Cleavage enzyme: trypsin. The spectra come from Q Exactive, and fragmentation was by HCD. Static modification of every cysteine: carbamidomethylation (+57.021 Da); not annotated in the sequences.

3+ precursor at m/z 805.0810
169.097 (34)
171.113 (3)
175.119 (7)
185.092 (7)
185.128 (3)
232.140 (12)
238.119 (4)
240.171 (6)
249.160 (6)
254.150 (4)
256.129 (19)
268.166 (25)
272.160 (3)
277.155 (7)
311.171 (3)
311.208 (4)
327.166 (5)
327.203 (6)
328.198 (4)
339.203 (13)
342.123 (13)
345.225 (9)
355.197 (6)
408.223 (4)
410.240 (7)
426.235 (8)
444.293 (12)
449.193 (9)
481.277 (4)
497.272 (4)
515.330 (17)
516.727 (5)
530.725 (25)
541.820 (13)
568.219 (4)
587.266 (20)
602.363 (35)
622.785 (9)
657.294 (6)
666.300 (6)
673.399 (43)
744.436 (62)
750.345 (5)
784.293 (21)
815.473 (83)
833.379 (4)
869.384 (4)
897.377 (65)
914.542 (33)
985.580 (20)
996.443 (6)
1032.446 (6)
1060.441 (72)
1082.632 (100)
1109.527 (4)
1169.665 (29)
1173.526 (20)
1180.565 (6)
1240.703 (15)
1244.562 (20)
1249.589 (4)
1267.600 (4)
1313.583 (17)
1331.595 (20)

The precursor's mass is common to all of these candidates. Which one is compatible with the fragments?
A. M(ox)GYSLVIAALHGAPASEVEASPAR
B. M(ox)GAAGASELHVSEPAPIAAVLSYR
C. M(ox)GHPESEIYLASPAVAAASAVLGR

Best fit: C
Matched b and y ions by option: 1 for A, 1 for B and 29 for C.

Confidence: 99%
Fragment assignments: 169.10 is internal-PA, 171.11 is internal-AV, 175.12 is y1, 185.09 is internal-SP, 185.13 is internal-LA, 232.14 is y2, 238.12 is internal-ASP-H2O, 249.16 is internal-IY-CO, 254.15 is internal-LAS-H2O, 256.13 is internal-ASP, 268.17 is internal-PAV, 272.16 is internal-LAS, 277.16 is internal-IY, 327.17 is internal-ASPA, 328.20 is y3-NH3, 339.20 is internal-PAVA, 342.12 is b3, 345.23 is y3, 355.20 is internal-SPAV, 410.24 is internal-PAVAA, 444.29 is y4, 449.19 is b8^2, 481.28 is internal-PAVAAA, 515.33 is y5, 530.73 is b9^2, 541.82 is y12^2, 568.22 is b5, 587.27 is b10^2, 602.36 is y6, 622.79 is b11^2, 657.29 is b12-H2O^2, 666.30 is b12^2, 673.40 is y7, 744.44 is y8, 750.35 is b14^2, 784.29 is b7, 815.47 is y9, 833.38 is b8-CH4SO, 869.38 is a8, 897.38 is b8, 914.54 is y10, 985.58 is y11, 996.44 is b9-CH4SO, 1032.45 is a9, 1060.44 is b9, 1082.63 is y12, 1109.53 is b10-CH4SO, 1169.67 is y13, 1173.53 is b10, 1180.57 is b11-CH4SO, 1240.70 is y14, 1244.56 is b11, 1267.60 is b12-CH4SO, 1313.58 is b12-H2O, 1331.60 is b12